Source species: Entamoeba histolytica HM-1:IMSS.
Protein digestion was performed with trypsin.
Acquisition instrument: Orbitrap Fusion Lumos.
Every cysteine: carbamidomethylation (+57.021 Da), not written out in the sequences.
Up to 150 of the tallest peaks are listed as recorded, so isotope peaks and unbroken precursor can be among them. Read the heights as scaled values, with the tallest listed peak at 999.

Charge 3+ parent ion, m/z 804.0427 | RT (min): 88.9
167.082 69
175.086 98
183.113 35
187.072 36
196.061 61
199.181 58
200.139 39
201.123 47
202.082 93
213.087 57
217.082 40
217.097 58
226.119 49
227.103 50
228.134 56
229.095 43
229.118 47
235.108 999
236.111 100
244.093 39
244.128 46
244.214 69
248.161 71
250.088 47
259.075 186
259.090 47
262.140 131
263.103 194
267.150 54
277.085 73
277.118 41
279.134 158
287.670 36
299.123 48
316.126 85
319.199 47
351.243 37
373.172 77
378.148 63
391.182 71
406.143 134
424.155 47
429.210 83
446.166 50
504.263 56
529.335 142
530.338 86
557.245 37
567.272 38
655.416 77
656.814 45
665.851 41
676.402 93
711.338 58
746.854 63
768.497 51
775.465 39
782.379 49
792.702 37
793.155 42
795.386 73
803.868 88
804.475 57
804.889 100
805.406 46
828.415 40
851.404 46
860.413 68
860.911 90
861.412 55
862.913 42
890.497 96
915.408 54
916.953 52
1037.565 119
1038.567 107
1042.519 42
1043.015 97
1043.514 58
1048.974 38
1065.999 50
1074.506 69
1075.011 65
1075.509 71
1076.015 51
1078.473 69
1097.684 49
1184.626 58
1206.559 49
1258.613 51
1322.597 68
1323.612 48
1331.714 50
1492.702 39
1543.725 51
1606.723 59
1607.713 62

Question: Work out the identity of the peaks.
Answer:
mz,ion
262.140,y2 +DK
391.182,y3 +E
504.263,y4 +I
915.408,y7 +TM(+15.99)Y
1078.473,y8 +Y
1206.559,y9 +K
1606.723,y13
860.413,y14++ +I
916.953,y15++ +L
1074.506,y18++ +SNN
263.103,b2 +DF
244.128,y2-H2O
373.172,y3-H2O
828.415,y14-CH4SO++
851.404,y14-H2O++
446.166,b4-H2O
1065.999,b18-H2O++
235.108,a2
316.126,int SNN
429.210,int SNNL
236.111,a2 13C
860.911,y14++ 13C
861.412,y14++ 13C2
1075.011,y18++ 13C
1075.509,y18++ 13C2
1076.015,y18++ 13C3
1607.713,y13 13C

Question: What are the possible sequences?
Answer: DFSNNLIDAVDKYTM(+15.99)YIEDK - 0.99

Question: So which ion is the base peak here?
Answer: The ion at m/z 235.108 is a2, corresponding to the first 2 residues (DF), charge 1+, minus CO.

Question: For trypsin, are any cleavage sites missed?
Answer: The count is 1, after K12.

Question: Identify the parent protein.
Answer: oligopeptidase A (EHI_185560, C4M8D6), residues 200 to 219.

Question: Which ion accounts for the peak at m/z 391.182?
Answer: The peak at m/z 391.182 is y3: the last 3 residues (EDK), charge 1+.